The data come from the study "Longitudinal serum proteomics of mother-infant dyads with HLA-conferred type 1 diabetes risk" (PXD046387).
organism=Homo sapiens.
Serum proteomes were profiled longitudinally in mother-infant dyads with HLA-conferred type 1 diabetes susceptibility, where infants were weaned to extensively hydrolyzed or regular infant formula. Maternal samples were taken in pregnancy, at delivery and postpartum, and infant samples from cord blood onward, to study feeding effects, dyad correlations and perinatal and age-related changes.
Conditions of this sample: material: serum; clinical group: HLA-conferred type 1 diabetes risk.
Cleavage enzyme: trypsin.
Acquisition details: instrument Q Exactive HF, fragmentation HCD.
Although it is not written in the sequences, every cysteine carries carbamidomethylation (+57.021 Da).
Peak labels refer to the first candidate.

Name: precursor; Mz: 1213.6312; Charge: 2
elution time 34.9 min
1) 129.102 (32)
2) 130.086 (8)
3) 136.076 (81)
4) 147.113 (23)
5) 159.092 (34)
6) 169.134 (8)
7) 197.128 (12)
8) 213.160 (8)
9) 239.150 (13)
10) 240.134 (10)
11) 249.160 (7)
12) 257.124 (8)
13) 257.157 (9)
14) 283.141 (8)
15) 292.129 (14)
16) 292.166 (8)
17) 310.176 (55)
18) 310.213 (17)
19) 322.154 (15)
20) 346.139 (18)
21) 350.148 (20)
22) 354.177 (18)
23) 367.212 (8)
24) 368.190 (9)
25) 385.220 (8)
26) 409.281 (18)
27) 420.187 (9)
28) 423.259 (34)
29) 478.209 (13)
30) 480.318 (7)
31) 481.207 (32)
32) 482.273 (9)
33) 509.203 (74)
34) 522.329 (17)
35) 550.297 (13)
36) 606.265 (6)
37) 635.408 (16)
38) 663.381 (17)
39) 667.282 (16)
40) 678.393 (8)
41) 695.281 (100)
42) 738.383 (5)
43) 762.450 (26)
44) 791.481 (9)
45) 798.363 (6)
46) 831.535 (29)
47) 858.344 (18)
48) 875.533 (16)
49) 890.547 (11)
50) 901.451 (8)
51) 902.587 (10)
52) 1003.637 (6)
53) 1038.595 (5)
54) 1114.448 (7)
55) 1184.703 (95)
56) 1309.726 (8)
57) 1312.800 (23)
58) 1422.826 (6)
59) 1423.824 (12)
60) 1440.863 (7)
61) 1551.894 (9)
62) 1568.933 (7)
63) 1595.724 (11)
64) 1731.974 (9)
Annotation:
y1-18	129.102
y1-17	130.086
Y immonium	136.076
y1	147.113
W immonium	159.092
int(PV-28)	169.134
int(PV)	197.128
int(VL)	213.160
int(QQ)	257.124
int(PGQ)	283.141
int(YQ)	292.129
y2-18	292.166
y2	310.176
int(PVL)	310.213
int(YW-28)	322.154
b3	346.139
int(YW)	350.148
int(PGQA)	354.177
int(QQK)	385.220
int(PVLV)	409.281
int(YQQ)	420.187
y3	423.259
int(WYQ)	478.209
a4	481.207
int(QQKP)	482.273
b4	509.203
y4	522.329
int(PGQAPV)	550.297
int(WYQQ)	606.265
y5	635.408
a5	667.282
b5	695.281
b13^2	798.363
y7	831.535
b6	858.344
y11	1184.703
y12	1312.800
y13-17	1423.824
y13	1440.863
y14-17	1551.894
b13	1595.724
y15	1731.974
Proposed peptides:
- (-17.03)-QYAYWYQQKPGQAPVLVIYK 99%
Formula: C119H168N26O29
Monoisotopic mass: 2425.2471 Da
Explained intensity: 82%
Bonds covered: 13 of 19
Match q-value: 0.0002
Protein match: Immunoglobulin lambda variable 3-25 (IGLV3-25, P01717)
Organism: Homo sapiens
Neutral mass: 2425.248 Da
Stretches of unproven order: Q1-A3, P10-A13, P14-V15